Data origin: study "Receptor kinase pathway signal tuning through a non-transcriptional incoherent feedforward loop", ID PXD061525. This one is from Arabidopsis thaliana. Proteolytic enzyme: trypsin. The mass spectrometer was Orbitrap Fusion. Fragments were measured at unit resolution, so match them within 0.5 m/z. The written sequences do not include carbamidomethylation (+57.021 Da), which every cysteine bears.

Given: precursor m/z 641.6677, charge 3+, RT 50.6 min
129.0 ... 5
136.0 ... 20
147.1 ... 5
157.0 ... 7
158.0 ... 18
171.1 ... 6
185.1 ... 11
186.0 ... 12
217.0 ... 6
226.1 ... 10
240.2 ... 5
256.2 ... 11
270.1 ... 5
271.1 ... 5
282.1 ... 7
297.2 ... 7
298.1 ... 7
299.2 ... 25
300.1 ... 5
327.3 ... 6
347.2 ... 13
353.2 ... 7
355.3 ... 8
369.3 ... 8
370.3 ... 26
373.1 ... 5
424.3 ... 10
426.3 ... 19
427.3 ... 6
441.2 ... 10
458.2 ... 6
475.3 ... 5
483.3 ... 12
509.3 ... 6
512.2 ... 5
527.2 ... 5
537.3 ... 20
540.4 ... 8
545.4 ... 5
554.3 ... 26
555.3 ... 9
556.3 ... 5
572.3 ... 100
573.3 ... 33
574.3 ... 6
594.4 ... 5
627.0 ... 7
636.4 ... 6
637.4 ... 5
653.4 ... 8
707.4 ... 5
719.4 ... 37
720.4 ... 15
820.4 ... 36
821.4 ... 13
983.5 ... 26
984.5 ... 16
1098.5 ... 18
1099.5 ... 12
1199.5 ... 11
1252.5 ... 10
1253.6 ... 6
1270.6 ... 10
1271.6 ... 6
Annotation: 147.1 = y1 +K, 347.2 = y3 +AE, 475.3 = y4 +Q, 572.3 = y5 +P, 719.4 = y6 +F, 820.4 = y7 +T, 983.5 = y8 +Y, 1098.5 = y9 +D, 1199.5 = y10 +T, 1270.6 = y11 +A, 186.0 = b2 +NA, 299.2 = b3 +L, 370.3 = b4 +A, 483.3 = b5 +I, 554.3 = b6 +A, 653.4 = b7 +V, 129.0 = y1-H2O, 458.2 = y4-NH3, 627.0 = y11-H2O²⁺, 282.1 = b3-NH3, 353.2 = b4-NH3, 537.3 = b6-NH3, 636.4 = b7-NH3, 707.4 = b8-NH3, 158.0 = a2, 136.0 = Y immonium, 573.3 = y5 iso1, 720.4 = y6 iso1, 821.4 = y7 iso1, 984.5 = y8 iso1, 1099.5 = y9 iso1, 1271.6 = y11 iso1
Candidates:
  NALAIAVATDYTFPQAEK: 0.99
Mods: none
Formula: C87H135N21O28
Precursor error: +1.4 ppm
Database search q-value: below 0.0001
Protein: Large ribosomal subunit protein uL10x (RPP0C, P57691)
Protein positions: 249-266
Species: Arabidopsis thaliana
Neutral mass: 1921.981 Da
Order not shown by the fragments: N1-A2, A16-E17